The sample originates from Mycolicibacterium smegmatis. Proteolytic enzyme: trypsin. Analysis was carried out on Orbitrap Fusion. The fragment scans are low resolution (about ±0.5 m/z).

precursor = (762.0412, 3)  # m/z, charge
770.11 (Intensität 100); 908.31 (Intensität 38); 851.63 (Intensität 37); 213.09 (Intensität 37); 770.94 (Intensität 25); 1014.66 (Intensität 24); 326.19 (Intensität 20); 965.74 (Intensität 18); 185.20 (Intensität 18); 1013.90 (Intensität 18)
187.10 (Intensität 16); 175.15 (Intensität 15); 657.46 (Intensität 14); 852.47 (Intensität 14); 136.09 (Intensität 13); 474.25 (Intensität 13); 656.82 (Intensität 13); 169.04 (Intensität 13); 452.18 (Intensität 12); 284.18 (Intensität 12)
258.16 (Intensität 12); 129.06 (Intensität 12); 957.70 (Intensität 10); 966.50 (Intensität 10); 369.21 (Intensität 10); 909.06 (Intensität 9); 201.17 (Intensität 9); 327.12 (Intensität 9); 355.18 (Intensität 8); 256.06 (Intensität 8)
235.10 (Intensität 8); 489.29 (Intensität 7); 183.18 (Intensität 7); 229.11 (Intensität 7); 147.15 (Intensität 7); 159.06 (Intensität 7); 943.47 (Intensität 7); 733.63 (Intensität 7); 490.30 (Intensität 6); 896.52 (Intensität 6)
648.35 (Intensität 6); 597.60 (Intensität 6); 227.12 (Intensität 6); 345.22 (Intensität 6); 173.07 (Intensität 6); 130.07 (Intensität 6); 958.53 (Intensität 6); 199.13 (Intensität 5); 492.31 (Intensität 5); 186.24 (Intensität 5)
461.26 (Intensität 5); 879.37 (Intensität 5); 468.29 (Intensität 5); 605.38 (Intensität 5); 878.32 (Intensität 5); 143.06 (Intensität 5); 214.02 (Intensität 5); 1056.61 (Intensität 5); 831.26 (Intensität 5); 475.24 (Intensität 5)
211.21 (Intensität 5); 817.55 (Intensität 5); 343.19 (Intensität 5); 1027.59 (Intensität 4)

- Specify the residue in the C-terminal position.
  Arginine (R)

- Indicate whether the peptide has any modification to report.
  No.

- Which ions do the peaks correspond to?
  - y1, 175.15
- y3, 345.22
- y4, 474.25
- y11 2+, 656.82
- y13 2+, 770.11
- y14 2+, 851.63
- y15 2+, 908.31
- y16 2+, 965.74
- y17 2+, 1013.90
- b2, 187.10
- b3, 258.16
- b4, 355.18
- y2-NH3, 229.11
- b2-H2O, 169.04
- b5-H2O, 452.18
- a2, 159.06
- imm Y, 136.09
- y4 isotope, 475.24

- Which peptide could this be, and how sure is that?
  EGAPDLYPEPLRDEIDEVAR
Confidence: 99%

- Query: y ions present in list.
  y1, y3, y4, y11, y13, y14, y15, y16 and y17.

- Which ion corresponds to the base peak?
  Identity of m/z 770.11: y13 2+ - the last 13 residues (PEPLRDEIDEVAR), charge 2+.